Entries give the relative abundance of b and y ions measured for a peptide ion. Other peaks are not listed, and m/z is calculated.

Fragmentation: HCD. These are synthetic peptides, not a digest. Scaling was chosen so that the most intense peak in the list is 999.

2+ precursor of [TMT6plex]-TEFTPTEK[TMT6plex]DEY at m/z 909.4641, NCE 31
  331.218, 180 [b1]
  460.260, 490 [b2]
  607.329, 390 [b3]
  696.892, 180 [b8(2+)]
  708.377, 639 [b4]
  754.406, 999 [b9(2+)]
  783.409, 260 [y4]
  805.429, 80 [b5]
  818.927, 470 [b10(2+)]
  906.477, 90 [b6]
  912.451, 120 [y5]
  1013.499, 60 [y6]
  1035.520, 180 [b7]
  1110.552, 999 [y7]
  1211.599, 280 [y8]
  1358.668, 260 [y9]
  1487.710, 170 [y10]

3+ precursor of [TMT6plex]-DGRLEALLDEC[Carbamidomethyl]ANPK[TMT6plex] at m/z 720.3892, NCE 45
  237.168, 80 [y2(2+)]
  279.664, 160 [b3(2+)]
  336.206, 30 [b4(2+)]
  345.197, 210 [b1]
  376.276, 599 [y1]
  400.727, 360 [b5(2+)]
  402.219, 60 [b2]
  436.245, 190 [b6(2+)]
  473.328, 999 [y2]
  492.787, 160 [b7(2+)]
  558.320, 70 [b3]
  587.371, 80 [y3]
  606.843, 509 [b9(2+)]
  658.409, 60 [y4]
  671.364, 80 [b10(2+)]
  751.380, 20 [b11(2+)]
  800.446, 100 [b5]
  818.439, 20 [y5]
  871.484, 60 [b6]
  947.482, 10 [y6]
  984.568, 60 [b7]
  1212.679, 100 [b9]
  1341.721, 20 [b10]

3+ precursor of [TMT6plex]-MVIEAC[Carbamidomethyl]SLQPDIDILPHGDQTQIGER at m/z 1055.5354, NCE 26
  361.183, 59 [y3]
  460.279, 59 [b2]
  570.773, 118 [y10(2+)]
  573.363, 59 [b3]
  619.300, 999 [y11(2+)]
  675.842, 235 [y12(2+)]
  702.406, 118 [b4]
  732.384, 235 [y13(2+)]
  773.443, 59 [b5]
  831.432, 118 [y7]
  846.439, 235 [y15(2+)]
  933.474, 118 [b6]
  952.479, 353 [y17(2+)]
  1003.480, 235 [y9]
  1020.506, 176 [b7]
  1081.563, 59 [b17(2+)]
  1133.590, 176 [b8]
  1237.592, 764 [y11]
  1261.648, 588 [b9]
  1350.676, 118 [y12]

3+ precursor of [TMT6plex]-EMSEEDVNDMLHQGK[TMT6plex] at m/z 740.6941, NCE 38
  281.182, 20 [y3(2+)]
  349.711, 420 [y4(2+)]
  359.213, 160 [b1]
  376.276, 160 [y1]
  406.253, 40 [y5(2+)]
  433.297, 999 [y2]
  471.773, 30 [y6(2+)]
  490.253, 150 [b2]
  529.287, 20 [y7(2+)]
  561.356, 889 [y3]
  577.285, 120 [b3]
  586.308, 20 [y8(2+)]
  635.842, 20 [y9(2+)]
  698.415, 480 [y4]
  706.328, 240 [b4]
  811.499, 110 [y5]
  830.363, 30 [b12(2+)]
  835.370, 200 [b5]
  865.914, 10 [y13(2+)]
  894.393, 20 [b13(2+)]
  931.435, 10 [y14(2+)]
  942.539, 30 [y6]
  950.397, 809 [b6]
  1049.466, 170 [b7]
  1057.566, 20 [y7]
  1163.509, 50 [b8]
  1171.609, 30 [y8]
  1278.536, 440 [b9]
  1409.576, 140 [b10]
  1522.660, 60 [b11]

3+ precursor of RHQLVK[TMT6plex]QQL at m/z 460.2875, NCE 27
  132.102, 100 [y1]
  211.617, 180 [b3(2+)]
  260.160, 90 [y2]
  268.159, 470 [b4(2+)]
  294.167, 80 [b2]
  317.693, 220 [b5(2+)]
  422.226, 240 [b3]
  496.322, 999 [b6(2+)]
  535.310, 300 [b4]
  560.351, 919 [b7(2+)]
  624.380, 210 [b8(2+)]
  634.378, 60 [b5]
  745.477, 240 [y4]
  844.545, 50 [y5]

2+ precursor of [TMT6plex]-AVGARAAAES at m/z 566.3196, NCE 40
  106.050, 109 [y1]
  235.092, 73 [y2]
  301.207, 781 [b1]
  306.130, 36 [y3]
  342.721, 726 [b5(2+)]
  378.240, 109 [b6(2+)]
  400.276, 472 [b2]
  413.758, 236 [b7(2+)]
  449.277, 291 [b8(2+)]
  457.297, 272 [b3]
  513.798, 999 [b9(2+)]
  528.334, 381 [b4]
  604.305, 54 [y6]
  675.342, 36 [y7]
  732.363, 291 [y8]
  826.510, 18 [b7]
  831.432, 345 [y9]

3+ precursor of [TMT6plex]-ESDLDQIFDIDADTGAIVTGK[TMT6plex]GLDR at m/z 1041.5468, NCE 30
  175.119, 410 [y1]
  290.146, 30 [y2]
  359.213, 120 [b1]
  437.769, 80 [y6(2+)]
  460.251, 70 [y4]
  488.293, 50 [y7(2+)]
  537.827, 90 [y8(2+)]
  561.272, 330 [b3]
  594.369, 100 [y9(2+)]
  629.888, 40 [y10(2+)]
  658.398, 50 [y11(2+)]
  674.356, 120 [b4]
  708.922, 999 [y12(2+)]
  766.436, 40 [y13(2+)]
  789.383, 430 [b5]
  801.954, 899 [y14(2+)]
  859.468, 180 [y15(2+)]
  874.531, 80 [y6]
  916.010, 569 [y16(2+)]
  917.441, 370 [b6]
  973.523, 60 [y17(2+)]
  975.578, 180 [y7]
  1030.525, 340 [b7]
  1047.057, 190 [y18(2+)]
  1074.647, 230 [y8]
  1103.599, 80 [y19(2+)]
  1167.629, 330 [y20(2+)]
  1177.594, 160 [b8]
  1187.731, 110 [y9]
  1225.142, 100 [y21(2+)]
  1258.768, 60 [y10]
  1281.684, 300 [y22(2+)]
  1292.621, 420 [b9]
  1315.790, 110 [y11]
  1332.194, 60 [b21(2+)]
  1339.198, 50 [y23(2+)]
  1382.714, 120 [y24(2+)]
  1405.705, 130 [b10]
  1416.837, 80 [y12]
  1520.732, 240 [b11]
  1531.864, 50 [y13]
  1706.796, 190 [b13]
  1717.928, 50 [y15]

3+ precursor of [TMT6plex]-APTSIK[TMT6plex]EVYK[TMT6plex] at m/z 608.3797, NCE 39
  301.207, 999 [b1]
  376.276, 320 [y1]
  384.229, 20 [y4(2+)]
  398.260, 30 [b2]
  499.308, 50 [b3]
  528.845, 110 [b6(2+)]
  539.339, 360 [y2]
  562.858, 150 [y5(2+)]
  586.340, 100 [b4]
  593.366, 310 [b7(2+)]
  619.400, 80 [y6(2+)]
  638.407, 210 [y3]
  642.900, 130 [b8(2+)]
  662.916, 120 [y7(2+)]
  699.424, 70 [b5]
  713.440, 80 [y8(2+)]
  724.432, 80 [b9(2+)]
  761.966, 899 [y9(2+)]
  767.450, 170 [y4]
  1124.708, 30 [y5]
  1324.824, 10 [y7]

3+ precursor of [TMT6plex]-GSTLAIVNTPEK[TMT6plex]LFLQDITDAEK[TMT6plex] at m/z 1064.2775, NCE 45
  287.192, 100 [b1]
  374.224, 140 [b2]
  376.276, 320 [y1]
  475.271, 440 [b3]
  505.318, 100 [y2]
  576.355, 320 [y3]
  588.355, 559 [b4]
  659.393, 999 [b5]
  691.382, 70 [y4]
  772.477, 390 [b6]
  792.430, 80 [y5]
  835.498, 60 [b12(2+)]
  871.545, 160 [b7]
  892.040, 30 [b13(2+)]
  905.514, 80 [y6]
  985.588, 150 [b8]
  1020.541, 50 [y7]
  1086.636, 60 [b9]
  1103.622, 10 [y15(2+)]
  1148.600, 30 [y8]
  1261.684, 30 [y9]
  1408.752, 20 [y10]

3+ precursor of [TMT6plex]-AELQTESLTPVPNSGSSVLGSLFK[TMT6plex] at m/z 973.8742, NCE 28
  376.276, 220 [y1]
  523.344, 460 [y2]
  636.428, 150 [y3]
  671.393, 130 [b4]
  723.460, 140 [y4]
  761.427, 999 [y13(2+)]
  772.440, 60 [b5]
  780.482, 579 [y5]
  859.488, 320 [y15(2+)]
  893.566, 380 [y6]
  901.483, 130 [b6]
  910.012, 90 [y16(2+)]
  988.515, 140 [b7]
  992.634, 60 [y7]
  1079.666, 70 [y8]
  1101.599, 240 [b8]
  1202.647, 719 [b9]
  1223.720, 70 [y10]
  1398.768, 679 [b11]
  1521.847, 370 [y13]
  1717.969, 120 [y15]

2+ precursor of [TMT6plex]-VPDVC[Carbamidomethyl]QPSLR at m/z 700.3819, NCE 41
  175.119, 370 [y1]
  288.203, 50 [y2]
  329.239, 779 [b1]
  375.235, 20 [y3]
  472.288, 250 [y4]
  536.266, 20 [y9(2+)]
  541.318, 380 [b3]
  600.346, 70 [y5]
  640.387, 170 [b4]
  760.377, 100 [y6]
  800.417, 120 [b5]
  859.445, 789 [y7]
  928.476, 100 [b6]
  974.472, 90 [y8]
  1071.525, 999 [y9]
  1112.561, 20 [b8]
  1225.645, 40 [b9]

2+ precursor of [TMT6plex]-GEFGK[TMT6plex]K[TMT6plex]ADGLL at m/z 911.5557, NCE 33
  287.192, 10 [b1]
  416.234, 50 [b2]
  563.303, 20 [b3]
  630.408, 10 [y8(2+)]
  667.924, 50 [b6(2+)]
  703.442, 60 [b7(2+)]
  703.942, 70 [y9(2+)]
  760.956, 999 [b8(2+)]
  768.464, 10 [y10(2+)]
  789.466, 70 [b9(2+)]
  845.529, 40 [y6]
  846.008, 180 [b10(2+)]
  977.582, 20 [b5]
  1259.809, 10 [y8]
  1406.877, 10 [y9]